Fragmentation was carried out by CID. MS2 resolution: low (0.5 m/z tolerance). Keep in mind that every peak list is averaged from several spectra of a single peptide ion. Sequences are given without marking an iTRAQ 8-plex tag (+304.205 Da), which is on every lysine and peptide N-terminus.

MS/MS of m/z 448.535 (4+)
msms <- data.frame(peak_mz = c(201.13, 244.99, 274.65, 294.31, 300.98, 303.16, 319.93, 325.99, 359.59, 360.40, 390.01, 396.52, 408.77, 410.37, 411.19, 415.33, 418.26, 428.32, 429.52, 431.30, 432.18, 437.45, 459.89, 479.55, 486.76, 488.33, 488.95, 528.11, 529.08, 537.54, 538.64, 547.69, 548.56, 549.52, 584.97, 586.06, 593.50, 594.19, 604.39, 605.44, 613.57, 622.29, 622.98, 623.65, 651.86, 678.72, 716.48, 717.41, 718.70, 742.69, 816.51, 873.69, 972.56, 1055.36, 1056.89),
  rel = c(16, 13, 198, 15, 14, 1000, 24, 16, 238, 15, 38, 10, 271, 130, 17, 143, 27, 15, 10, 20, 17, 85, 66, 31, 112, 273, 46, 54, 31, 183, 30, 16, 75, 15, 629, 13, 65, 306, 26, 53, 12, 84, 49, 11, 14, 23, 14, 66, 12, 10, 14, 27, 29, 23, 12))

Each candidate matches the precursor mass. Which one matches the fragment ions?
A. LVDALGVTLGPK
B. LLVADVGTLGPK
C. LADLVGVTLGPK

Option: C; peptide: LADLVGVTLGPK. The b and y ions that match come to 13 for A, 11 for B and 19 for C.

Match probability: 0.99
What each peak is:
303.16: y3++
584.97: b9-H2O++
594.19: b9++ or y9++
488.33: y7++
408.77: b5++
359.59: y4++ or b4++
274.65: y2++
537.54: b8++
410.37: y5++
486.76: b7++
437.45: b6++
622.29: b10++
548.56: y2
459.89: y6++
717.41: b4
605.44: y3
972.56: b7
418.26: b1
873.69: b6
604.39: b3
549.52: y2 isotope